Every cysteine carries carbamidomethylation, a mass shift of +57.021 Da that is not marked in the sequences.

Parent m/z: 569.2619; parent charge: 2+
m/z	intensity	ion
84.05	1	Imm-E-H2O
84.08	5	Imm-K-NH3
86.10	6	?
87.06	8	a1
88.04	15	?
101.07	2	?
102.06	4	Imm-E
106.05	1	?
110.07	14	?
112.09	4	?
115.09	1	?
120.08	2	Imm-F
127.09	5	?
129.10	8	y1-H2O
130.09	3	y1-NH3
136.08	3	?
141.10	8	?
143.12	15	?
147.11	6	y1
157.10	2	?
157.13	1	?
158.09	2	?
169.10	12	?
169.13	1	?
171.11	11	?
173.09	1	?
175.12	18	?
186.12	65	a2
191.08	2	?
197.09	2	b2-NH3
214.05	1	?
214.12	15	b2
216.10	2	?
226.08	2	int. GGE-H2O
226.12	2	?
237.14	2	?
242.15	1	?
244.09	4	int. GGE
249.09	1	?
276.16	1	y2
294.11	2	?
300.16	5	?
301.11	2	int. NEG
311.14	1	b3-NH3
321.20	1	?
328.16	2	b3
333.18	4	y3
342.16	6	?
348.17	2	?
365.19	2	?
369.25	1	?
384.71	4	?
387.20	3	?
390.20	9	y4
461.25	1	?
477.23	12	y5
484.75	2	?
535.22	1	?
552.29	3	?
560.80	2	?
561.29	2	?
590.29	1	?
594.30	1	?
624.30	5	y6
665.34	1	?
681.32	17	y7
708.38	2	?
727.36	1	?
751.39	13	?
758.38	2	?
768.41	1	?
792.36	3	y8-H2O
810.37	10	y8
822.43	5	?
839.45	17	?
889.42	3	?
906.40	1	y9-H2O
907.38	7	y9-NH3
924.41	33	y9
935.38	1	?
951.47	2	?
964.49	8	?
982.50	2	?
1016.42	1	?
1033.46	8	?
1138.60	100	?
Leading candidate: NVNEGFSGGEK 0.99
Modifications: none
Chemical formula: C47H72N14O19
Calculated monoisotopic mass: 1136.5098 Da
Precursor mass error: -0.5 ppm
Protein: ABC transporter domain-containing protein (SRIMR7_31535, A0ABY3Z8R0)
Protein positions: 143-153
Taxon: Streptomyces rimosus
Stretches of unproven order: N1-V2

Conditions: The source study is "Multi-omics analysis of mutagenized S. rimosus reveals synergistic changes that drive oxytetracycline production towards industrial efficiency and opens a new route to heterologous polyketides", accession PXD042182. Sampled organism(s): Streptomyces rimosus subsp. rimosus. Recorded for this sample: material: cells. Digestion of the proteins employed trypsin. Note that the instrument was Q Exactive HF. Where isotope peaks gave a fragment's charge, it was converted to its singly charged m/z.